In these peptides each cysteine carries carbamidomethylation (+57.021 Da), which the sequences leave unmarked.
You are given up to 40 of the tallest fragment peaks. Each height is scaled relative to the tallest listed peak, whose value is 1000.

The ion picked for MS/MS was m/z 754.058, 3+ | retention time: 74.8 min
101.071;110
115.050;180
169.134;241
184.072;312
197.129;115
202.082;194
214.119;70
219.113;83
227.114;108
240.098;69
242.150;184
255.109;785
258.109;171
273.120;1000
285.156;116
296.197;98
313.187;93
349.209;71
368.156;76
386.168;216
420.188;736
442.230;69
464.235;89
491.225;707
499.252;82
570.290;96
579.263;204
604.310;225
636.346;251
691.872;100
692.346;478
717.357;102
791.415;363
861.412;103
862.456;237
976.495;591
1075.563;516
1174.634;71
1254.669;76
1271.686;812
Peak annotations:
349.209 → y3 +TTK
464.235 → y4 +D
579.263 → y5 +D
692.346 → y6 +I
791.415 → y7 +V
862.456 → y8 +A
976.495 → y9 +N
1075.563 → y10 +V
1174.634 → y11 +V
1271.686 → y12 +P
636.346 → y12^2+
115.050 → b1 +(carb)-A
202.082 → b2 +S
273.120 → b3 +A
420.188 → b4 +F
491.225 → b5 +A
604.310 → b6 +L
861.412 → b8 +QE
1254.669 → y12-NH3
184.072 → b2-H2O
255.109 → b3-H2O
169.134 → int PV-CO
197.129 → int PV
214.119 → int VN
219.113 → int AF
240.098 → int QE-H2O
242.150 → int LQ
258.109 → int QE
285.156 → int VNA
296.197 → int PVV
313.187 → int ALQ
368.156 → int QEQ-H2O
386.168 → int QEQ
442.230 → int ALQE
499.252 → int LQEQ
101.071 → imm. Q
Peptide call: (carb)-ASAFALQEQPVVNAVIDDTTK
Probability correct: 0.99
Other candidates: -
Modified residues: carbamylation on the N-terminus; Elemental formula: C98H158N26O35; Share of listed intensity explained: 96%; Cleavages seen: 17 of 20; Source protein: Dihydrolipoyllysine-residue succinyltransferase component of 2-oxoglutarate dehydrogenase complex, mitochondrial (DLST, P36957); Location: 287-307; Taxon: Homo sapiens; Precursor neutral mass: 2259.152 Da; Order not shown by the fragments: Q7-E8, T19-K21

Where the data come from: The sample was sourced from Homo sapiens. Sample details: clinical group: histologically normal; time: adult; material: kidney; extract: basic reversed-phase peptide fractionation; method: basic reversed-phase fractionation, LTQ Orbitrap Velos; fraction: 12. Digestion enzyme: trypsin. Fragmentation used: HCD.